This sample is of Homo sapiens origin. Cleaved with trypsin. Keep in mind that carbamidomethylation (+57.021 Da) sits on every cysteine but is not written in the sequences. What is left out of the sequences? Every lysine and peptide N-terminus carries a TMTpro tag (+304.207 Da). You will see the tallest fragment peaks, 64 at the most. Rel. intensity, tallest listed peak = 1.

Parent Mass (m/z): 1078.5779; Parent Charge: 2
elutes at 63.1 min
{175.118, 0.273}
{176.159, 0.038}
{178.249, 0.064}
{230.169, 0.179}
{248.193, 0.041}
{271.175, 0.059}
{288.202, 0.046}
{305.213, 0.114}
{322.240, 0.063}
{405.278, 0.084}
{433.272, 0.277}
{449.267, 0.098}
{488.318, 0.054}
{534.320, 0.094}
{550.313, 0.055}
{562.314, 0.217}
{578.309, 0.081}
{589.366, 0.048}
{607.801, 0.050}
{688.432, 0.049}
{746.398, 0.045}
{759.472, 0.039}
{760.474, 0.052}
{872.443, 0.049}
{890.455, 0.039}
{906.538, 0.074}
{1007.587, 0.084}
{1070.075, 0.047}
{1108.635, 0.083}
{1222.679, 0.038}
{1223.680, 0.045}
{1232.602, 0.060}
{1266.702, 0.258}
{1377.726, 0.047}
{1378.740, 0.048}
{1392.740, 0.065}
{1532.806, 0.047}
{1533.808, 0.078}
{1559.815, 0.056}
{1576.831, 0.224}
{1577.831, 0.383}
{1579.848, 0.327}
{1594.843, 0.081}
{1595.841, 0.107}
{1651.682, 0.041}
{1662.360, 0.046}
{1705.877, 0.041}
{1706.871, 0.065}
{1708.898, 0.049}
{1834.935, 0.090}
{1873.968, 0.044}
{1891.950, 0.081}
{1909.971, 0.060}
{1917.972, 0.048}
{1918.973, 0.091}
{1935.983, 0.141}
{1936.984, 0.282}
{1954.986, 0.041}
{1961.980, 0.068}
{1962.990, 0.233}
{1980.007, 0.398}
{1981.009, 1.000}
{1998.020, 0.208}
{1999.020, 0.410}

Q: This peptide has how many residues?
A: 17 residues long.

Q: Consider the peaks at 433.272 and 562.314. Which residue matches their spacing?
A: The difference is 129.042, which corresponds to glutamate (E), residue mass 129.043.

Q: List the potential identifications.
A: QEPSQGTTTYAVTSILR
Certainty: 99%

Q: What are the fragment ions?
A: y(1) 175.118 | y(2) 288.202 | y(4) 488.318 | y(5) 589.366 | y(6) 688.432 | y(7) 759.472 | y(15) 1594.843 | b(1) 433.272 | b(2) 562.314 | b(4) 746.398 | y(2)-17 271.175 | y(13)-18 1392.740 | y(15)-18 1576.831 | y(16)-18 1705.877 | a(1) 405.278 | a(2) 534.320 | cleaved tag 305.213 | y(15)-18 13C 1577.831 | y(15) 13C 1595.841 | y(16)-18 13C 1706.871

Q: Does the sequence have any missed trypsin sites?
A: Missed cleavages: none.

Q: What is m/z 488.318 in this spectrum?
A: Peak m/z 488.318 -> y(4): the last 4 residues (SILR), charge 1+.

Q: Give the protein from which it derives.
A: Immunoglobulin alpha-2 heavy chain (P0DOX2), residues 385 to 401 (not unique: other genes encoding it, 1).